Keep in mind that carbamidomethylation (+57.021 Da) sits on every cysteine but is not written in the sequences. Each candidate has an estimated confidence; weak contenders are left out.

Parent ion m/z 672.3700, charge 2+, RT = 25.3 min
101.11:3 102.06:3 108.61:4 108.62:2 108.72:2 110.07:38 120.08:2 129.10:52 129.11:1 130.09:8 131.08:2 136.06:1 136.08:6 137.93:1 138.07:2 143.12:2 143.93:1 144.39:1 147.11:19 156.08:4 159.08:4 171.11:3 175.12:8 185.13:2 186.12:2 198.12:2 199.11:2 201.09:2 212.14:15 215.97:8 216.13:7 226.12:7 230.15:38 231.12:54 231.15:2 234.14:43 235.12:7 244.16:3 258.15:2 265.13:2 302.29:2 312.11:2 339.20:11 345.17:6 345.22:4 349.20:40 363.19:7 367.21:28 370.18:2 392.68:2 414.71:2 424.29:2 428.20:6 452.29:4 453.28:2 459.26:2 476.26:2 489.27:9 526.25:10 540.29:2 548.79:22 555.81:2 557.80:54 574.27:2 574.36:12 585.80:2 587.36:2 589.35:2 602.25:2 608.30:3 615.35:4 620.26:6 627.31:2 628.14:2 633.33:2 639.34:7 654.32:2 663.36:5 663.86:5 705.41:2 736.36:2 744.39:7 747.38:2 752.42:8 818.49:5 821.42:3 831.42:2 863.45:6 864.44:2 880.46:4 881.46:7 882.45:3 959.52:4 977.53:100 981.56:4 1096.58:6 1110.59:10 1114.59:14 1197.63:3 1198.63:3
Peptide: TKHPQLLYESK, 99%
Precursor mass error: +0.7 ppm | Explained intensity: 74% | Bonds covered: 8 of 10 | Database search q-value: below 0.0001 | Source protein: Casein kinase I (CK, D7FMN1) | Residues the ladder does not order: T1-K2, P4-Q5
Annotated peaks:
- 147.11: y1
- 234.14: y2
- 363.19: y3
- 526.25: y4
- 639.34: y5
- 752.42: y6
- 977.53: y8
- 489.27: y8^2
- 1114.59: y9
- 557.80: y9^2
- 230.15: b2
- 367.21: b3
- 705.41: b6
- 818.49: b7
- 981.56: b8
- 1110.59: b9
- 1197.63: b10
- 129.10: y1-18
- 130.09: y1-17
- 216.13: y2-18
- 345.17: y3-18
- 863.45: y7-17
- 959.52: y8-18
- 1096.58: y9-18
- 548.79: y9-18^2
- 212.14: b2-18
- 349.20: b3-18
- 663.36: precursor-18^2
- 663.86: precursor-17^2
- 198.12: int PQ-28
- 226.12: int PQ
- 235.12: int HP
- 339.20: int PQL
- 452.29: int PQLL
- 476.26: int HPQL
- 615.35: int PQLLY
- 744.39: int PQLLYE
- 101.11: Imm-K
- 102.06: Imm-E
- 110.07: Imm-H
- 136.08: Imm-Y
- 1198.63: b10 isotope

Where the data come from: Taxonomy: Ectocarpus siliculosus. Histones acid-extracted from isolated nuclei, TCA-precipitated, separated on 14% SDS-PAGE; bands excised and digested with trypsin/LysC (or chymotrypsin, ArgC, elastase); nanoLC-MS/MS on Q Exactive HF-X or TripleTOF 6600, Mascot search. Recorded for this sample: strain: Ec32; material: histones from isolated nuclei; extract: acid-extracted histones, SDS-PAGE gel band, protease digest. Proteins were cut into peptides with trypsin. Data were collected with HCD fragmentation on Q Exactive HF-X.